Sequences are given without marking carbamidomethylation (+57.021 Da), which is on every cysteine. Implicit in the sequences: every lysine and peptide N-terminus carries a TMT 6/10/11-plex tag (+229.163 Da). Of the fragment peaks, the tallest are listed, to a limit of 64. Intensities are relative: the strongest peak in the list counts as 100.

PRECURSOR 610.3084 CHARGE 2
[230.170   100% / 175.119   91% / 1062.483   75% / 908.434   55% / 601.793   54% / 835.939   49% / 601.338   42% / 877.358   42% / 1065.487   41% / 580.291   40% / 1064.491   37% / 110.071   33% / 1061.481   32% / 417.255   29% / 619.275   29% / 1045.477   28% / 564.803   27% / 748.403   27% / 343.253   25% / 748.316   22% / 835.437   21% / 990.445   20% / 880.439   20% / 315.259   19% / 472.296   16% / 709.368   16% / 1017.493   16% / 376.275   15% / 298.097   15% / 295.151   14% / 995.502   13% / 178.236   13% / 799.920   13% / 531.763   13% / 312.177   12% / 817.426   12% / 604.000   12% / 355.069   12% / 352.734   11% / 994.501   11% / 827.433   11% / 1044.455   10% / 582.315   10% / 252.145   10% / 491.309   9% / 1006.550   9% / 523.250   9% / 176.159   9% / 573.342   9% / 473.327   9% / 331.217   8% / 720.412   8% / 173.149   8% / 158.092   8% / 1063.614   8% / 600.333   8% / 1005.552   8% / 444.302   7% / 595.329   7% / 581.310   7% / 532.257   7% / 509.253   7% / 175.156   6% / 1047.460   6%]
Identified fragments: y1 +R 175.12 | y2 +H 312.18 | y4 +FC 619.28 | y5 +E 748.32 | y6 +E 877.36 | b1 +I 343.25 | b2 +E 472.30 | b3 +E 601.34 | b4 +F 748.40 | b5 +C 908.43 | b6++ +H 523.25 | y1-NH3 158.09 | y2-NH3 295.15 | a1 315.26 | a2 444.30 | a3 573.34 | a4 720.41 | a5 880.44 | parent-NH3++ 601.79 | immonium H 110.07 | cleaved tag 230.17
Possible identities:
1) IEEFCHR (almost certain)
Molecular formula: C50[13C]4H83N14[15N]O15S
Precursor mass error: +0.3 ppm
From protein: Protein disulfide-isomerase (P4HB, A0ABI7YP54)
Residues: 341-347
Protein's organism: Felis catus
Neutral mass: 1218.602 Da
Order not fixed by the main ion series: none

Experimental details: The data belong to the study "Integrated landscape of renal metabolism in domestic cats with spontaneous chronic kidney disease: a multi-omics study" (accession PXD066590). The sample under study is from Felis catus. The sample: material: kidney cortex. The digesting enzyme was trypsin. The instrument used was Orbitrap Fusion Lumos.